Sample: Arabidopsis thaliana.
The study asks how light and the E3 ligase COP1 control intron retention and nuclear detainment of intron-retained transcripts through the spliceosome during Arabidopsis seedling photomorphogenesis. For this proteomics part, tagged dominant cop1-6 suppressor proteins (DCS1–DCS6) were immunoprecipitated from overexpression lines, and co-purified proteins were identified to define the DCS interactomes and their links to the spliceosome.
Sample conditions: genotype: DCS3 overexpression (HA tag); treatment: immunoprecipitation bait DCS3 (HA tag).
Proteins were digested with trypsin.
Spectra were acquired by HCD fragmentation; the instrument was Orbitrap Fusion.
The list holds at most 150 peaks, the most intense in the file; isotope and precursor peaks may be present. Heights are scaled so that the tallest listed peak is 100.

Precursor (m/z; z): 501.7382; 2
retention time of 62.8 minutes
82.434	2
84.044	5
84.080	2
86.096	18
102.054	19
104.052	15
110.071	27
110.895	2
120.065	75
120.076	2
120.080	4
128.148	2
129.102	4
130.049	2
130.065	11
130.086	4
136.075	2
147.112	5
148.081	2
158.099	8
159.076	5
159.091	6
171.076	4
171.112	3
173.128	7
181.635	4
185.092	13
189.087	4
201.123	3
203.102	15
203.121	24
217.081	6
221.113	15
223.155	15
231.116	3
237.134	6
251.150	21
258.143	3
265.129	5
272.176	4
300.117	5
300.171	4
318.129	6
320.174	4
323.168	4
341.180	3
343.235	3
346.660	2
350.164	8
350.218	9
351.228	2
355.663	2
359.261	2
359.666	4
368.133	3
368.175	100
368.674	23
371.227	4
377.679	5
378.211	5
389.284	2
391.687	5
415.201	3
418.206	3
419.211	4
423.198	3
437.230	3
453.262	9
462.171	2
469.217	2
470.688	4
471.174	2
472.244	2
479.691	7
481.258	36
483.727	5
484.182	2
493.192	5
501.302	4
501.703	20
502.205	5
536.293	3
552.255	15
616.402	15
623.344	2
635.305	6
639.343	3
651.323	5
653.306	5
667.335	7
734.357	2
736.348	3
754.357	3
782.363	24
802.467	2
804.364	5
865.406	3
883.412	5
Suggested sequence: MVHIWDTT (98%)
Modifications: none | Precursor mass error: -2.2 ppm | Intensity explained: 65% | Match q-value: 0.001 | Precursor neutral mass: 1001.462 Da
Annotated peaks:
86.10 → L/I immonium
102.05 → y(1)-H2O
104.05 → M immonium
110.07 → H immonium
120.07 → y(1)
159.09 → W immonium
189.09 → internal DT-CO
203.10 → y(2)-H2O
203.12 → a(2)
217.08 → internal DT
221.11 → y(2)
223.16 → internal HI-CO
231.12 → b(2)
237.13 → internal VH
251.15 → internal HI
272.18 → internal IW-CO
300.17 → internal IW
318.13 → y(3)-H2O
350.16 → b(3)-H2O
350.22 → internal VHI
368.18 → b(3)
377.68 → y(6)-H2O++
391.69 → b(6)++
437.23 → internal HIW
453.26 → a(4)
481.26 → b(4)
536.29 → internal VHIW
552.26 → internal HIWD
635.31 → y(5)
639.34 → a(5)
667.34 → b(5)
754.36 → y(6)-H2O
782.36 → b(6)
865.41 → b(7)-H2O
883.41 → b(7)